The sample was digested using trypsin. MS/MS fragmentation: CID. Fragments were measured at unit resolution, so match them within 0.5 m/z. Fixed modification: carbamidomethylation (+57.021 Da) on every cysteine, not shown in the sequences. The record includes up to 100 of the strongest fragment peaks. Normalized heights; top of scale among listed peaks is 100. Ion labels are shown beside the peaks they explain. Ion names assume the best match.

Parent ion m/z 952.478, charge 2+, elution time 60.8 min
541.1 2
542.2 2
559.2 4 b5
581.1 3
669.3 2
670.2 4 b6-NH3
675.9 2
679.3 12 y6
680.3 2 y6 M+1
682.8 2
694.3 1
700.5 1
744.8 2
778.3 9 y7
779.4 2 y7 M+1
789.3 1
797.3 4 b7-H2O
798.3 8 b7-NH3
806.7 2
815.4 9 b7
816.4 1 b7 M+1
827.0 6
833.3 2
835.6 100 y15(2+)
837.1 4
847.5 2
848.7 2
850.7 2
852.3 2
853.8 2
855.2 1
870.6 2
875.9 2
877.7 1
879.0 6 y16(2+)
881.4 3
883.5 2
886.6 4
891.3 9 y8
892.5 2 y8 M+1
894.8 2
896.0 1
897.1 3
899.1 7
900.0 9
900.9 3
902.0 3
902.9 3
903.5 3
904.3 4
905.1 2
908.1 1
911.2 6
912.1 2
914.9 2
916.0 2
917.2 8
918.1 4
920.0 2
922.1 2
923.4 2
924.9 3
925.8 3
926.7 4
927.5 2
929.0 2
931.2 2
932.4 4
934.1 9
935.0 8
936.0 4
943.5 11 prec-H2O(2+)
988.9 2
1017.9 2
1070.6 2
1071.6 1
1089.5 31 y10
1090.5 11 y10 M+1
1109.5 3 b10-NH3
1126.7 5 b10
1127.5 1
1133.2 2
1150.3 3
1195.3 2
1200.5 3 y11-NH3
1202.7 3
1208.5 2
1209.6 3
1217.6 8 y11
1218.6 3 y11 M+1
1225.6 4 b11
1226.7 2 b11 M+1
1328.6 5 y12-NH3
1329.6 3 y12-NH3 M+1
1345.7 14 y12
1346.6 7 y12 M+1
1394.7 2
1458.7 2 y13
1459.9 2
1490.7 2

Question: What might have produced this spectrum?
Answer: FSPNIQQPTIVSGSWDK, very high, 99%